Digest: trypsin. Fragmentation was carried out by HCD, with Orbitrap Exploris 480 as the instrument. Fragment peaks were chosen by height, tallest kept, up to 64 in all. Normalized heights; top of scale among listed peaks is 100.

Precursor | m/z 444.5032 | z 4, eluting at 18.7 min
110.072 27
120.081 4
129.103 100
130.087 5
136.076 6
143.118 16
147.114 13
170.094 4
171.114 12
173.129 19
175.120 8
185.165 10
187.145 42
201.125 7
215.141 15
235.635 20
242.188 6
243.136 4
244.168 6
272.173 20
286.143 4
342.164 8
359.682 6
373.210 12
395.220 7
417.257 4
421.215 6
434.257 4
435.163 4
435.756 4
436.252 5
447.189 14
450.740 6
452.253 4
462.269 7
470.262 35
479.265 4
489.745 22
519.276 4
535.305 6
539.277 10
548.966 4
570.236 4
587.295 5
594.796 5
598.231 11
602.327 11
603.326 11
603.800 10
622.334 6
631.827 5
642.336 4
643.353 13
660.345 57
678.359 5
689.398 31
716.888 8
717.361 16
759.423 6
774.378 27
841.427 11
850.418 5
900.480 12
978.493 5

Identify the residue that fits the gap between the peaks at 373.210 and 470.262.
The distance between the peaks is 97.052, which fits the residue mass of proline (P), 97.053.

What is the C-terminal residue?
Lysine, K.

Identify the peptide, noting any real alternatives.
LKTLLEVHYAHPPEK - confident, 99%

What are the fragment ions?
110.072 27 imm H
120.081 4 unassigned
129.103 100 y1-H2O
130.087 5 y1-NH3
136.076 6 imm Y
143.118 16 unassigned
147.114 13 y1
170.094 4 unassigned
171.114 12 unassigned
173.129 19 unassigned
175.120 8 unassigned
185.165 10 unassigned
187.145 42 unassigned
201.125 7 unassigned
215.141 15 unassigned
235.635 20 y4²⁺
242.188 6 b2
243.136 4 unassigned
244.168 6 unassigned
272.173 20 unassigned
286.143 4 unassigned
342.164 8 unassigned
359.682 6 unassigned
373.210 12 y3
395.220 7 unassigned
417.257 4 unassigned
421.215 6 y7²⁺
434.257 4 unassigned
435.163 4 unassigned
435.756 4 unassigned
436.252 5 unassigned
447.189 14 unassigned
450.740 6 unassigned
452.253 4 y4-H2O
462.269 7 unassigned
470.262 35 y4
479.265 4 internal-LEVH
489.745 22 y8²⁺
519.276 4 unassigned
535.305 6 unassigned
539.277 10 y9²⁺
548.966 4 unassigned
570.236 4 unassigned
587.295 5 unassigned
594.796 5 y10-H2O²⁺
598.231 11 unassigned
602.327 11 unassigned
603.326 11 unassigned
603.800 10 y10²⁺
622.334 6 unassigned
631.827 5 unassigned
642.336 4 unassigned
643.353 13 unassigned
660.345 57 y11²⁺
678.359 5 y6
689.398 31 unassigned
716.888 8 y12²⁺
717.361 16 unassigned
759.423 6 unassigned
774.378 27 unassigned
841.427 11 y7
850.418 5 unassigned
900.480 12 unassigned
978.493 5 y8

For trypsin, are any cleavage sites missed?
Yes, 1; the enzyme did not cut after K2.